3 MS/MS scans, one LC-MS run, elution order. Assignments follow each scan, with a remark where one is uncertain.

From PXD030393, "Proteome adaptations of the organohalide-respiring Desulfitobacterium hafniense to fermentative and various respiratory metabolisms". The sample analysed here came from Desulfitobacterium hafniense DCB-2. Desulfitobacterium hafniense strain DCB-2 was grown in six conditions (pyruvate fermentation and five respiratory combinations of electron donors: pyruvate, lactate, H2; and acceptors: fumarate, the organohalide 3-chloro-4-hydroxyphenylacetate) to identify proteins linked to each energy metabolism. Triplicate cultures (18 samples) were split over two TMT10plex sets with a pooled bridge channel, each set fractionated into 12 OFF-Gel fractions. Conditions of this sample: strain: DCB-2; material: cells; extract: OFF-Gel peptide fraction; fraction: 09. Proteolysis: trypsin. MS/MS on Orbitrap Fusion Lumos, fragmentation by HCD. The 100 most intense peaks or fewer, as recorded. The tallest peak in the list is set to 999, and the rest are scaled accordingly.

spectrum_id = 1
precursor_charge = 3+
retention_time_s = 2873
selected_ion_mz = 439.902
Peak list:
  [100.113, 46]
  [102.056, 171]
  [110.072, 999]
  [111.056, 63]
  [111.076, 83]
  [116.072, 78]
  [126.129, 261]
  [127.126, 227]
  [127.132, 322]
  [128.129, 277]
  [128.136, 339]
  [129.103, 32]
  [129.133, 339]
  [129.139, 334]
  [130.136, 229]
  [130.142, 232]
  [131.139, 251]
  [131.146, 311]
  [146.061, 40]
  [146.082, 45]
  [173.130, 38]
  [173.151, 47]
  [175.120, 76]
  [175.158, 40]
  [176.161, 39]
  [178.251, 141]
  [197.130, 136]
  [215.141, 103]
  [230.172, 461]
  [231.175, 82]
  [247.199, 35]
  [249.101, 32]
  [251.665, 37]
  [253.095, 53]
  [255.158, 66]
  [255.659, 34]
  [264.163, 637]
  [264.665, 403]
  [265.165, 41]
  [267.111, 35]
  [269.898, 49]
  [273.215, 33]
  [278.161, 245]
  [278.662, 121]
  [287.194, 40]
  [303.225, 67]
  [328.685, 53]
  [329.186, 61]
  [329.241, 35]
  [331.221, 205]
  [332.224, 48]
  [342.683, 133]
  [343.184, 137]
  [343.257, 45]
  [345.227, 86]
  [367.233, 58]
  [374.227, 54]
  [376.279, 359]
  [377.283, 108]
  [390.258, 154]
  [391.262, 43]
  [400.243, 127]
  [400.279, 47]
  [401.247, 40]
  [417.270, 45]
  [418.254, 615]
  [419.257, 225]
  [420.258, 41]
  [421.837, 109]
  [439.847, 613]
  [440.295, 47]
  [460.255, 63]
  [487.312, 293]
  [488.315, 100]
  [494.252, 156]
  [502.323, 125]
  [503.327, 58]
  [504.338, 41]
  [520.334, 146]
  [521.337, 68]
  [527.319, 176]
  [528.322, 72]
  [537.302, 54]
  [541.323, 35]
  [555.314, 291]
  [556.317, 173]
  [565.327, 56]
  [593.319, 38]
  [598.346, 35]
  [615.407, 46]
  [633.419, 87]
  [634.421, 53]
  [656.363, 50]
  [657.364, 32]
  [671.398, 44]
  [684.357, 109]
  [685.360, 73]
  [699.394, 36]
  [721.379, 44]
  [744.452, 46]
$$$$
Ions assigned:
110.072	imm. H
111.076	imm. H isotope
126.129	tag reporter
127.126	tag reporter
127.132	tag reporter
128.129	tag reporter
128.136	tag reporter
129.133	tag reporter
129.139	tag reporter
130.136	tag reporter
130.142	tag reporter
131.139	tag reporter
131.146	tag reporter
175.120	y1
230.172	tag ion
231.175	tag ion isotope
303.225	a1
331.221	b1
332.224	b1 isotope
345.227	y3
460.255	y4
494.252	b2
565.327	a3
593.319	b3
721.379	b4
Best hit: (+229.16)-TM(+31.99)VQHDIGR, 75%

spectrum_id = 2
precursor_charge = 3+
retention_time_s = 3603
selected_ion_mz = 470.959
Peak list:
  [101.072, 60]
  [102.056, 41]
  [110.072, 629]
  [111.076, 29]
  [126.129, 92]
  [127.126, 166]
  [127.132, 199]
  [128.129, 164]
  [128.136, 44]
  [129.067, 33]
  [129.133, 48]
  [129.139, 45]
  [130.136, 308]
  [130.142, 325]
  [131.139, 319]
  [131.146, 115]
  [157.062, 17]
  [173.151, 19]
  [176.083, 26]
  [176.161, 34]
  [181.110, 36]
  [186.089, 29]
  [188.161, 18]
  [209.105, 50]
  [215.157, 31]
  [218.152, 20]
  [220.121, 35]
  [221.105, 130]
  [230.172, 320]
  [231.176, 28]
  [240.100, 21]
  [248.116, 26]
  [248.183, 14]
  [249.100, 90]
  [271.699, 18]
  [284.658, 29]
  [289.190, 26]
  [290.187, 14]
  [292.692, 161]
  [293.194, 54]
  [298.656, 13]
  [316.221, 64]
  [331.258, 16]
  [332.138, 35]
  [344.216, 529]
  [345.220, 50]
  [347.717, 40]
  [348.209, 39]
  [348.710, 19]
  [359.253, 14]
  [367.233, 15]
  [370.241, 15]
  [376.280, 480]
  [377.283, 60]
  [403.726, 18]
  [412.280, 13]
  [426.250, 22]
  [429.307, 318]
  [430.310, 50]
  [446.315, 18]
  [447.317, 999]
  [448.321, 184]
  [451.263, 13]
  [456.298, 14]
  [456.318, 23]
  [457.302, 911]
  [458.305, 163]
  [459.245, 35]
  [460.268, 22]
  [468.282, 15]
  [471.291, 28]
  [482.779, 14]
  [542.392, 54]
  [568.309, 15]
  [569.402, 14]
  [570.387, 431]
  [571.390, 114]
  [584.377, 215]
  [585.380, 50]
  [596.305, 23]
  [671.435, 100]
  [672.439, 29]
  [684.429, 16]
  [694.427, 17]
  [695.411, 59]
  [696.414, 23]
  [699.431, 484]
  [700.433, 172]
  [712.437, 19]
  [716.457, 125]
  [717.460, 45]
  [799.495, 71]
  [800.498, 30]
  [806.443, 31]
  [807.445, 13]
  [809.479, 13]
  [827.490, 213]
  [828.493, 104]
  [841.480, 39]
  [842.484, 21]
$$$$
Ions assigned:
101.072	imm. Q
102.056	imm. E
110.072	imm. H
111.076	imm. H isotope
126.129	tag reporter
127.126	tag reporter
127.132	tag reporter
128.129	tag reporter
128.136	tag reporter
129.133	tag reporter
129.139	tag reporter
130.136	tag reporter
130.142	tag reporter
131.139	tag reporter
131.146	tag reporter
181.110	internal HA-CO
209.105	internal HA
230.172	tag ion
231.176	tag ion isotope
292.692	y3 2+
293.194	y3 2+ isotope
316.221	a1
344.216	b1
345.220	b1 isotope
348.209	y4-NH3 2+
348.710	y4-NH3 2+ isotope
359.253	y1-NH3
376.280	y1
377.283	y1 isotope
429.307	a2
430.310	a2 isotope
447.317	y2
448.321	y2 isotope
457.302	b2
458.305	b2 isotope
482.779	b6 2+
542.392	a3
570.387	b3
571.390	b3 isotope
584.377	y3
585.380	y3 isotope
671.435	a4
672.439	a4 isotope
694.427	y4-H2O
695.411	y4-NH3
696.414	y4-NH3 isotope
699.431	b4
700.433	b4 isotope
712.437	y4
799.495	a5
800.498	a5 isotope
809.479	b5-H2O
827.490	b5
828.493	b5 isotope
841.480	y5
842.484	y5 isotope
Best hit: (+229.16)-NIIEQHAK(+229.16), 99%
Formula: C57[13C]8H109N15[15N]2O17 | Explained intensity: 88% | Protein: Acyl-CoA dehydrogenase domain protein (Dhaf_4530, B8FWN3) | Location: 534-541 | Protein's organism: Desulfitobacterium hafniense | Order not fixed by the main ion series: none

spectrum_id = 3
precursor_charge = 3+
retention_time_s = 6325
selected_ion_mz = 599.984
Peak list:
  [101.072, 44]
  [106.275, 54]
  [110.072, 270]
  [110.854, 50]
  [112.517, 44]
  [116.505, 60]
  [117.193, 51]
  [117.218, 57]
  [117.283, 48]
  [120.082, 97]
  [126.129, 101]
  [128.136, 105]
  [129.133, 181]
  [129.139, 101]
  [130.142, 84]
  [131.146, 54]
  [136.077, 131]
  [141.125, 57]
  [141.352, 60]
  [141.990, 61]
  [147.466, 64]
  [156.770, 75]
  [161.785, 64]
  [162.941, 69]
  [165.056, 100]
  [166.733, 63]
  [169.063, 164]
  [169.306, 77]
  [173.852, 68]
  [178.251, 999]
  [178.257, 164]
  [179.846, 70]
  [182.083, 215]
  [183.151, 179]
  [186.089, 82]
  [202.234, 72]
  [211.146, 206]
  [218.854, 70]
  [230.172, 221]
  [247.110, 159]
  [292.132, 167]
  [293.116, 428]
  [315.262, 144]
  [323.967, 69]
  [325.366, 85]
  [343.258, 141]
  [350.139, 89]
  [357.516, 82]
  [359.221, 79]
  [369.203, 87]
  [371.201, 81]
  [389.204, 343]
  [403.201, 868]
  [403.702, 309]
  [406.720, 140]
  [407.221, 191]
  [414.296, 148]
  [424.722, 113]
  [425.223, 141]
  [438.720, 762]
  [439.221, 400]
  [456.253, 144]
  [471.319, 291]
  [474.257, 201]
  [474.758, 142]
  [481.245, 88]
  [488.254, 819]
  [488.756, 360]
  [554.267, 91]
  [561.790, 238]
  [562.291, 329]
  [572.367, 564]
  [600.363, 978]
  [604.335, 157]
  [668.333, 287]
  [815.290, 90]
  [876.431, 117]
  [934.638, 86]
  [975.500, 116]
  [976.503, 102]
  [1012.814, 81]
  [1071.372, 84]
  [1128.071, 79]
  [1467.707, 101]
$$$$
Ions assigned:
101.072	imm. Q
110.072	imm. H
120.082	imm. F
126.129	tag reporter
128.136	tag reporter
129.133	tag reporter
129.139	tag reporter
130.142	tag reporter
131.146	tag reporter
136.077	imm. Y
182.083	y1
230.172	tag ion
292.132	y2-H2O
293.116	y2-NH3
350.139	y3-NH3
403.201	b5 2+
403.702	b5 2+ isotope
438.720	b6 2+
439.221	b6 2+ isotope
488.254	b7 2+
488.756	b7 2+ isotope
561.790	b8 2+
562.291	y5-NH3
604.335	b4-CH4SO
668.333	b4
876.431	b6
975.500	b7
976.503	b7 isotope
Best hit: (+229.16)-GFSM(+15.99)HAVFPLVGQY, 80%